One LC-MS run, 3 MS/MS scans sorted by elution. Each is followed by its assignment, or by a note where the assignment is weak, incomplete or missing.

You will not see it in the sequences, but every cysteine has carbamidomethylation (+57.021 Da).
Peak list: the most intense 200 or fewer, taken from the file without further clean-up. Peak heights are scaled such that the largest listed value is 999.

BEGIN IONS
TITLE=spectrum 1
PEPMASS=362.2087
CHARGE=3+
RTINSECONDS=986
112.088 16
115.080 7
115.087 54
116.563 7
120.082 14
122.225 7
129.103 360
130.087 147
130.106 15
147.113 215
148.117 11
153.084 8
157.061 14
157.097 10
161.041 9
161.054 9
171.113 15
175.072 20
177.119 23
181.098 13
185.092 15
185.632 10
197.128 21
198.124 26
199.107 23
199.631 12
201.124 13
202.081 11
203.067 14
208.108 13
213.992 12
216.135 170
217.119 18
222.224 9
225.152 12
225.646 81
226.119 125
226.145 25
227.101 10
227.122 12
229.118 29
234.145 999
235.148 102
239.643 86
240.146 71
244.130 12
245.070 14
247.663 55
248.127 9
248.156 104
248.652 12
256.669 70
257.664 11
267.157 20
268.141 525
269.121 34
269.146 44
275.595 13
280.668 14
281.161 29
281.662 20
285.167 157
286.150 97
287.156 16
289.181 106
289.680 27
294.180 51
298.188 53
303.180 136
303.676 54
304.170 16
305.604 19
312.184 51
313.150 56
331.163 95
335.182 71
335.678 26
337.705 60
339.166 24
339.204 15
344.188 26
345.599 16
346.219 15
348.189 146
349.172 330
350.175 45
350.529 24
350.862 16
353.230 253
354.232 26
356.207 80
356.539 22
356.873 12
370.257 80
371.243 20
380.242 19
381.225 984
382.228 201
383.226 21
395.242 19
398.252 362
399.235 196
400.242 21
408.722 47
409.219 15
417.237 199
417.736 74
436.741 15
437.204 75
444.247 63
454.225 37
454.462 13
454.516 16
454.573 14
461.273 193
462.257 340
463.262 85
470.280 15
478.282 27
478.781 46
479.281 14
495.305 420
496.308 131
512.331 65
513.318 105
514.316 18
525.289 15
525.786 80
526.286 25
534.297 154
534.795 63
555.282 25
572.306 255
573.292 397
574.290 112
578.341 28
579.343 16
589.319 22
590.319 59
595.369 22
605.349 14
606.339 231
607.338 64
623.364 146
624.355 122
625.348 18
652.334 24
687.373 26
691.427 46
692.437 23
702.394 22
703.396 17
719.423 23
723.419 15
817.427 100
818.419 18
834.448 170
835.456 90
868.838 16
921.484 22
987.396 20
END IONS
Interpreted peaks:
* 112.088 = imm. R-NH3
* 129.103 = y1-H2O
* 130.087 = y1-NH3
* 130.106 = y1-H2O iso1
* 147.113 = y1
* 148.117 = y1 iso1
* 175.072 = int. N[Deamidated]S-CO
* 198.124 = int. PQ-CO
* 199.631 = b3 2+
* 201.124 = int. LN[Deamidated]-CO
* 203.067 = int. N[Deamidated]S
* 216.135 = y2-H2O
* 217.119 = y2-NH3
* 226.119 = int. PQ
* 227.122 = int. PQ iso1
* 229.118 = int. LN[Deamidated]
* 234.145 = y2
* 235.148 = y2 iso1
* 239.643 = b4-NH3 2+
* 248.156 = b4 2+
* 267.157 = b2-H2O
* 268.141 = b2-NH3
* 269.146 = b2-NH3 iso1
* 285.167 = b2
* 303.180 = b5-H2O 2+
* 303.676 = b5-NH3 2+
* 312.184 = b5 2+
* 331.163 = y3-H2O
* 335.182 = y6-H2O 2+
* 335.678 = y6-NH3 2+
* 339.204 = int. LPQ
* 344.188 = y6 2+
* 349.172 = y3
* 350.175 = y3 iso1
* 356.207 = prec-H2O 3+
* 356.539 = prec-H2O 3+ iso1
* 356.873 = prec-H2O 3+ iso2
* 370.257 = a3
* 380.242 = b3-H2O
* 381.225 = b3-NH3
* 382.228 = b3-NH3 iso1
* 398.252 = b3
* 417.237 = b7-H2O 2+
* 417.736 = b7-H2O 2+ iso1
* 444.247 = y4-H2O
* 462.257 = y4
* 463.262 = y4 iso1
* 478.282 = b4-NH3
* 478.781 = y8 2+
* 479.281 = y8 2+ iso1
* 495.305 = b4
* 496.308 = b4 iso1
* 572.306 = y5-H2O
* 573.292 = y5-NH3
* 574.290 = y5-NH3 iso1
* 590.319 = y5
* 595.369 = a5
* 605.349 = b5-H2O
* 606.339 = b5-NH3
* 607.338 = b5-NH3 iso1
* 623.364 = b5
* 687.373 = y6
* 719.423 = b6-NH3
* 834.448 = b7-NH3
* 835.456 = b7-NH3 iso1
* 921.484 = b8-NH3
Interpretation: QRLPQLN[Deamidated]SK, high
Modifications: deamidation on N7; Intensity explained: 71%; Bonds covered: 8 of 8

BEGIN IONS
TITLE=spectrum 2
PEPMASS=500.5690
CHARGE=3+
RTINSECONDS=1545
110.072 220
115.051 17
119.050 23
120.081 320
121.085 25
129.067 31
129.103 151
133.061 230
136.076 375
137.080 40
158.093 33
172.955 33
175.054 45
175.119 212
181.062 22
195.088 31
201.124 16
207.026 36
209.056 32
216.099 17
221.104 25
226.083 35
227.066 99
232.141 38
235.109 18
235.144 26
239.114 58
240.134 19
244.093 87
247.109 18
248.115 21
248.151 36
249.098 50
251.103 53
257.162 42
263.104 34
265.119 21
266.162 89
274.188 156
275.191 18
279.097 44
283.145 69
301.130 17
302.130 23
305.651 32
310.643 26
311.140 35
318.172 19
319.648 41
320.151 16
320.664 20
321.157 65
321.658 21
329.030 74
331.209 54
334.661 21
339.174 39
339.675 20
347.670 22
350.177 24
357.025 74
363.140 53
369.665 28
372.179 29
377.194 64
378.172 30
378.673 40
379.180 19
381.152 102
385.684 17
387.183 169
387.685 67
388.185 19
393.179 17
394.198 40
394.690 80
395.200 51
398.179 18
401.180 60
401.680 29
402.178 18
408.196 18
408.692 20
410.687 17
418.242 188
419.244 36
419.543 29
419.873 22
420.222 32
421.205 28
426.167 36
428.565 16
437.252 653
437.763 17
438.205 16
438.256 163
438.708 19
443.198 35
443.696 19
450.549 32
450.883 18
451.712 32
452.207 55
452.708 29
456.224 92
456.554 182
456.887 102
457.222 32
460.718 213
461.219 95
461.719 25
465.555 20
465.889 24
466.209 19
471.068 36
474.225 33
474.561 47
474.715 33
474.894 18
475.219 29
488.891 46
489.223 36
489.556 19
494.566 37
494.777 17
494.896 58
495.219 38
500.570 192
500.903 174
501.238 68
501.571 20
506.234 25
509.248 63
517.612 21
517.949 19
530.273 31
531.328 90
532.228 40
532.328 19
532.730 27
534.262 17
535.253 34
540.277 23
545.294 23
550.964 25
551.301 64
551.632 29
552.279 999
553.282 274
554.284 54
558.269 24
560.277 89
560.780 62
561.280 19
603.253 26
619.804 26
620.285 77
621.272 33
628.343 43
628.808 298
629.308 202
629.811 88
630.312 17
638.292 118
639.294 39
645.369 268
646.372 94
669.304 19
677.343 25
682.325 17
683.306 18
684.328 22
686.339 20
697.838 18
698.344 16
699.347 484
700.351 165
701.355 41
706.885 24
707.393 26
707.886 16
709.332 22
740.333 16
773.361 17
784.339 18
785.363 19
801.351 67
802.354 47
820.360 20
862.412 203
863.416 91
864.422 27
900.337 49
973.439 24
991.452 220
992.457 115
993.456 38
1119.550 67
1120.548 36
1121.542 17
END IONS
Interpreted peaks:
* 110.072 = imm. H
* 120.081 = imm. F
* 121.085 = imm. F iso1
* 136.076 = imm. Y
* 137.080 = imm. Y iso1
* 158.093 = y1-NH3
* 175.119 = y1
* 216.099 = a2
* 226.083 = b2-H2O
* 227.066 = b2-NH3
* 235.109 = int. FD-CO
* 244.093 = b2
* 251.103 = int. DY-CO
* 257.162 = y2-NH3
* 263.104 = int. FD
* 266.162 = int. HK
* 274.188 = y2
* 275.191 = y2 iso1
* 279.097 = int. DY
* 283.145 = int. YF-CO
* 310.643 = b5-H2O 2+
* 311.140 = int. YF
* 319.648 = b5 2+
* 320.151 = b5 2+ iso1
* 350.177 = y5 2+
* 363.140 = b3-H2O
* 381.152 = b3
* 401.180 = b6 2+
* 401.680 = b6 2+ iso1
* 402.178 = b6 2+ iso2
* 419.244 = y3-H2O
* 419.543 = y9 3+
* 420.222 = y3-NH3
* 426.167 = int. YFD
* 437.252 = y3
* 438.256 = y3 iso1
* 474.715 = b7 2+
* 475.219 = b7 2+ iso1
* 494.566 = prec-H2O 3+
* 494.896 = prec-NH3 3+
* 500.570 = prec 3+
* 500.903 = prec 3+ iso1
* 501.238 = prec 3+ iso2
* 501.571 = prec 3+ iso3
* 509.248 = b4
* 532.228 = b8 2+
* 532.730 = b8 2+ iso1
* 535.253 = y4-NH3
* 552.279 = y4
* 553.282 = y4 iso1
* 554.284 = y4 iso2
* 558.269 = int. HKEY
* 560.277 = y8 2+
* 560.780 = y8 2+ iso1
* 561.280 = y8 2+ iso2
* 619.804 = y9-H2O 2+
* 620.285 = b5-H2O
* 628.808 = y9 2+
* 629.308 = y9 2+ iso1
* 629.811 = y9 2+ iso2
* 630.312 = y9 2+ iso3
* 638.292 = b5
* 639.294 = b5 iso1
* 682.325 = y5-NH3
* 684.328 = y10-NH3 2+
* 699.347 = y5
* 700.351 = y5 iso1
* 701.355 = y5 iso2
* 773.361 = a6
* 801.351 = b6
* 802.354 = b6 iso1
* 862.412 = y6
* 863.416 = y6 iso1
* 864.422 = y6 iso2
* 973.439 = y7-H2O
* 991.452 = y7
* 992.457 = y7 iso1
* 993.456 = y7 iso2
* 1119.550 = y8
* 1120.548 = y8 iso1
* 1121.542 = y8 iso2
Interpretation: N[Deamidated]QHKEYFDYVR, medium or NQ[Deamidated]HKEYFDYVR, very low

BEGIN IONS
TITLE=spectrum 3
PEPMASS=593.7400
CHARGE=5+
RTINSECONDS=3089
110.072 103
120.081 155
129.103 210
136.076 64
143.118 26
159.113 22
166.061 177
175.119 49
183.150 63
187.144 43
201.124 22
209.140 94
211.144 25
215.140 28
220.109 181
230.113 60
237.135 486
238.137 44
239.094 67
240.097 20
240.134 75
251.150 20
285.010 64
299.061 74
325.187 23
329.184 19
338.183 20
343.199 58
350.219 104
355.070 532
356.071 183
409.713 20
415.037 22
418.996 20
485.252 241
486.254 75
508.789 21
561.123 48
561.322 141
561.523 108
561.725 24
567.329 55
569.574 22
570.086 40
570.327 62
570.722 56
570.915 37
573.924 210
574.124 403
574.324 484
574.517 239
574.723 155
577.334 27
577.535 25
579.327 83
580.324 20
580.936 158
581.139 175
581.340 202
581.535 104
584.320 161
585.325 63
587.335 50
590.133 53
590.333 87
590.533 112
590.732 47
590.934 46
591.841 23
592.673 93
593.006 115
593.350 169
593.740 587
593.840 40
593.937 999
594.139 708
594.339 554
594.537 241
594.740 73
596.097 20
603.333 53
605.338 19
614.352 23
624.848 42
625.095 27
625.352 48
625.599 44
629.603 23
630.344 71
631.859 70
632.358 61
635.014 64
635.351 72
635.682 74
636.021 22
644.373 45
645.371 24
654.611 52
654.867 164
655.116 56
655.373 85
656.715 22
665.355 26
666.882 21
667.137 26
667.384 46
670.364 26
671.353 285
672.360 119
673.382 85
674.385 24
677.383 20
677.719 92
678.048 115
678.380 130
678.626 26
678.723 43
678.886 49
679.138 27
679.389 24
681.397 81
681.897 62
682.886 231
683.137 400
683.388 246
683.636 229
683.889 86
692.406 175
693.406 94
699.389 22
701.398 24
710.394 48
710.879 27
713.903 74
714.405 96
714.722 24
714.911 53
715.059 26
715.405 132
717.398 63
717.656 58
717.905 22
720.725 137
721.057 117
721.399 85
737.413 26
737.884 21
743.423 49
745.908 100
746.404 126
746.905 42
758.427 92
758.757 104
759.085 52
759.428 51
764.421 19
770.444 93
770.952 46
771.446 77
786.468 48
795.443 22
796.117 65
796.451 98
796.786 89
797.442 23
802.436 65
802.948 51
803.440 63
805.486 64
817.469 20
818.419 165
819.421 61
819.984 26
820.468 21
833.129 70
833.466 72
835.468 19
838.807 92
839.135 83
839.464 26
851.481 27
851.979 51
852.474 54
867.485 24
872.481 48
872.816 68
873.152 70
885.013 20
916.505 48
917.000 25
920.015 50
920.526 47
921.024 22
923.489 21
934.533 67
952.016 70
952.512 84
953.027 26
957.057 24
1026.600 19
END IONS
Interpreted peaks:
* 110.072 = imm. H
* 120.081 = imm. F
* 136.076 = imm. Y
* 175.119 = y1
* 209.140 = a2
* 237.135 = b2
* 238.137 = b2 iso1
* 325.187 = int. LTQ-H2O
* 329.184 = int. EKA
* 338.183 = y2
* 343.199 = int. LTQ
* 350.219 = b3
* 409.713 = y6 2+
* 485.252 = y3
* 486.254 = y3 iso1
* 561.322 = b5-H2O
* 567.329 = b10 2+
* 573.924 = y24 5+
* 574.124 = y24 5+ iso1
* 574.324 = y24 5+ iso2
* 579.327 = b5
* 580.936 = prec-CH4SO 5+
* 581.139 = prec-CH4SO 5+ iso1
* 581.340 = prec-CH4SO 5+ iso2
* 581.535 = prec-CH4SO 5+ iso3
* 584.320 = y4
* 585.325 = y4 iso1
* 590.133 = prec-H2O 5+
* 590.333 = prec-NH3 5+
* 590.533 = prec-NH3 5+ iso1
* 590.732 = prec-NH3 5+ iso2
* 590.934 = prec-NH3 5+ iso3
* 593.740 = prec 5+
* 593.937 = prec 5+ iso1
* 594.139 = prec 5+ iso2
* 594.339 = prec 5+ iso3
* 631.859 = b11 2+
* 632.358 = b11 2+ iso1
* 635.014 = y16 3+
* 635.351 = y16 3+ iso1
* 635.682 = y16 3+ iso2
* 636.021 = y16 3+ iso3
* 671.353 = y5
* 672.360 = y5 iso1
* 677.719 = y17 3+
* 678.048 = y17 3+ iso1
* 678.380 = y11-CH4SO 2+
* 678.886 = y11-CH4SO 2+ iso1
* 679.389 = y11-CH4SO 2+ iso2
* 681.397 = b12 2+
* 681.897 = b12 2+ iso1
* 692.406 = b6
* 693.406 = b6 iso1
* 710.394 = y11 2+
* 713.903 = y12-CH4SO 2+
* 714.405 = y12-CH4SO 2+ iso1
* 714.911 = y12-CH4SO 2+ iso2
* 720.725 = y18 3+
* 721.057 = y18 3+ iso1
* 745.908 = y12 2+
* 746.404 = y12 2+ iso1
* 746.905 = y12 2+ iso2
* 758.427 = y19 3+
* 758.757 = y19 3+ iso1
* 759.085 = y19 3+ iso2
* 770.444 = y13-CH4SO 2+
* 770.952 = y13-CH4SO 2+ iso1
* 796.117 = y20 3+
* 796.451 = y20 3+ iso1
* 796.786 = y20 3+ iso2
* 802.436 = y13 2+
* 805.486 = b7
* 818.419 = y6
* 819.421 = y6 iso1
* 819.984 = y14-CH4SO 2+
* 838.807 = y21 3+
* 839.135 = y21 3+ iso1
* 839.464 = y21 3+ iso2
* 851.979 = y14 2+
* 852.474 = y14 2+ iso1
* 872.481 = y22 3+
* 872.816 = y22 3+ iso1
* 873.152 = y22 3+ iso2
* 916.505 = y15 2+
* 917.000 = y15 2+ iso1
* 920.015 = y16-CH4SO 2+
* 934.533 = b8
* 952.016 = y16 2+
* 952.512 = y16 2+ iso1
Interpretation: VHLTQLLEKAEVIAGRM[Oxidation]LKFSVFYR, fairly high
Modifications: oxidation on M17; Intensity explained: 60%; Bonds covered: 20 of 24

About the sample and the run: Sample species: Homo sapiens. Proteolytic enzyme: trypsin. For these spectra the fragmentation method was HCD.